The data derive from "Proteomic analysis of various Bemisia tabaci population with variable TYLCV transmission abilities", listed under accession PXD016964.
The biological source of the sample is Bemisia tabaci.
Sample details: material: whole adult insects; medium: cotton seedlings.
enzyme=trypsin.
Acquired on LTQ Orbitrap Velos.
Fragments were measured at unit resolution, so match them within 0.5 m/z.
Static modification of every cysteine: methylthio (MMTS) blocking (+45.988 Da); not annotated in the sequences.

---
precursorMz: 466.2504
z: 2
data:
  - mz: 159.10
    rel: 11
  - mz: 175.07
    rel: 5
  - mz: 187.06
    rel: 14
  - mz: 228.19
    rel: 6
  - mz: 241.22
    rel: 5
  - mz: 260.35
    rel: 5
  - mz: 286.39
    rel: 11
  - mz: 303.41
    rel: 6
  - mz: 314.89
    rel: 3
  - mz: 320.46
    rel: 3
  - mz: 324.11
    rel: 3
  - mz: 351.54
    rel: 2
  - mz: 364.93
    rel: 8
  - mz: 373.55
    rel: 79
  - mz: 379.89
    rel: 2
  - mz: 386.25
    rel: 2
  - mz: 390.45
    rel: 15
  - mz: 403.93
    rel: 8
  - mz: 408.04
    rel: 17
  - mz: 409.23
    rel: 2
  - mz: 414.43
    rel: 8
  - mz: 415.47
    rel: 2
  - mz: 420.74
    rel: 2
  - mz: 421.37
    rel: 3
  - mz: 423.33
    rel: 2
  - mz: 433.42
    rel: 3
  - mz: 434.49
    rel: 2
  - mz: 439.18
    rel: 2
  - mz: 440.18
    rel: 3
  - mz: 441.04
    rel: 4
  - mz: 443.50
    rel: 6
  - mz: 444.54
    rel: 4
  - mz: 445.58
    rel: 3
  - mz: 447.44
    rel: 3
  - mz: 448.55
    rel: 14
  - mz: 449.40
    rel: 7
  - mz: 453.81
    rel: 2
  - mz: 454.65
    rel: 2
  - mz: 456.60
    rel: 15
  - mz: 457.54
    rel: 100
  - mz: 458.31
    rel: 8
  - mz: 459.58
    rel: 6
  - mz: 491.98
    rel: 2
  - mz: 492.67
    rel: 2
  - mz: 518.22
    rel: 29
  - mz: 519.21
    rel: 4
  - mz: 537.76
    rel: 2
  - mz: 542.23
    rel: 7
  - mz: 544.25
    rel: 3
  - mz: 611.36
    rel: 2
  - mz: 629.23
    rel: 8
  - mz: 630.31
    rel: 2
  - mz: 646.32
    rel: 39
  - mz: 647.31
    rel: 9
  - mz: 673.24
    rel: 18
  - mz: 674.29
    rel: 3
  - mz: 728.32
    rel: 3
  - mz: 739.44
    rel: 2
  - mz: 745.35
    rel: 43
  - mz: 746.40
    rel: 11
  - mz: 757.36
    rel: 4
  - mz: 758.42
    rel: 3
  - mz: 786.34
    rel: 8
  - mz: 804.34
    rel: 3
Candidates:
  SVVQQSQR (secure, 99%)
Elemental formula: C37H66N14O14; Theoretical neutral mass: 930.4883 Da; Error: -2.2 ppm; Share of listed intensity explained: 63%; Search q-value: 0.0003; Protein's organism: Bemisia tabaci
Labelled peaks: 175.07 y1; 390.45 y3; 518.22 y4; 646.32 y5; 745.35 y6; 373.55 y6^2+; 187.06 b2; 286.39 b3; 542.23 b5; 757.36 b7; 728.32 y6-NH3; 611.36 b6-H2O; 739.44 b7-H2O; 159.10 a2; 457.54 parent-H2O^2+; 519.21 y4 iso1; 647.31 y5 iso1; 746.40 y6 iso1